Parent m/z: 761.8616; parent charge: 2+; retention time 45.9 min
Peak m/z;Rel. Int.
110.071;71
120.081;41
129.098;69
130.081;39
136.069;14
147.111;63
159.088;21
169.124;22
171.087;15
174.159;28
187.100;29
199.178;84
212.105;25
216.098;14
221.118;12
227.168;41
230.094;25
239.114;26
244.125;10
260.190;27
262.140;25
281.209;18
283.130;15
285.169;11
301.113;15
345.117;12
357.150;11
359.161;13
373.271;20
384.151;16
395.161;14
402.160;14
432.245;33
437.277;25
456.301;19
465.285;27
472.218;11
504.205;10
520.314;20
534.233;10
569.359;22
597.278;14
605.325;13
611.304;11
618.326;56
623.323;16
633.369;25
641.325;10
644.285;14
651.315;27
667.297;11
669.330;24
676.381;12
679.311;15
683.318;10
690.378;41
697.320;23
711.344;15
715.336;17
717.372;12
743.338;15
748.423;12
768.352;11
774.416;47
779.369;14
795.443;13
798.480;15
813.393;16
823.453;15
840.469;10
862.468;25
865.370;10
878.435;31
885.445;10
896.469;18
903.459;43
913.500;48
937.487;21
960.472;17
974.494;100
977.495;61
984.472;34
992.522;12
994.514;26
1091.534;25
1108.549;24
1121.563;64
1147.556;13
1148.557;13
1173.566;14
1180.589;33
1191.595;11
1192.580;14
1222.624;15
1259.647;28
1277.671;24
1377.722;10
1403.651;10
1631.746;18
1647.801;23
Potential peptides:
- ADNTFAEGVWGIDK [confident, 99%]
Modifications: none; Elemental formula: C68H99N17O23; Calculated monoisotopic mass: 1521.7100 Da; Matched intensity: 24%; Bonds covered: 9 of 13; Stretches of unproven order: A1-N3, G8-V9, G11-I12
Interpreted peaks: imm F (120.08); y1 (147.11); y2-H2O (244.13); y2 (262.14); b3 (301.11); b4-H2O (384.15); b4 (402.16); y4 (432.25); EGVW internal (472.22); y5 (618.33); y7 (774.42); y8-H2O (885.45); y8 (903.46); y9 (974.49); y10 (1121.56); y11 (1222.62)

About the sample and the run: Digest: trypsin.